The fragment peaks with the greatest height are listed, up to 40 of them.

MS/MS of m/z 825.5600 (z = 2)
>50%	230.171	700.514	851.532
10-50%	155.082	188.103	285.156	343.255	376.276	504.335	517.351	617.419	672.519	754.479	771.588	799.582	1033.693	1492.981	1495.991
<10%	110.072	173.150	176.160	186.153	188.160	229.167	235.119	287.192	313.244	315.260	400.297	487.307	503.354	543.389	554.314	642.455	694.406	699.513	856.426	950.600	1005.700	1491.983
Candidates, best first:
  [+229.1629]-LK[+229.1629]VPHLQK[+229.1629] (prob. 0.99)
Modifications: a TMT 6/10/11-plex tag on the N-terminus, a TMT 6/10/11-plex tag on K2 and a TMT 6/10/11-plex tag on K8
Chemical formula: C69[13C]12H139N16[15N]3O16
Monoisotopic mass: 1649.0961 Da
Share of listed intensity explained: 75%
Backbone bonds with an ion: 7 of 7
Source protein: Titin (Ttn, A2ASS6)
Location: 19452-19459
Precursor neutral mass: 1649.105 Da
Order not shown by the fragments: none
Fragment annotation:
- 110.072: immonium H
- 230.171: whole tag
- 235.119: internal PH
- 315.260: a1
- 343.255: b1
- 376.276: y1
- 487.307: y2-NH3
- 504.335: y2
- 517.351: b5++
- 617.419: y3
- 672.519: a2
- 700.514: b2
- 754.479: y4
- 771.588: a3
- 799.582: b3
- 851.532: y5
- 950.600: y6
- 1005.700: a5
- 1033.693: b5

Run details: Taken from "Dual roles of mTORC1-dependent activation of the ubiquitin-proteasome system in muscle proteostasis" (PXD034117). Sample from Mus musculus. Proteomics of mouse muscle with chronic mTORC1 stimulation through muscle-specific Tsc1 deletion, with or without PKB/Akt stimulation, compared with controls. The study tests how mTORC1 drives ubiquitin-proteasome system stimulation and muscle atrophy. Sample details: material: skeletal muscle. The proteins were cleaved with trypsin. The peptides were measured on Q Exactive HF.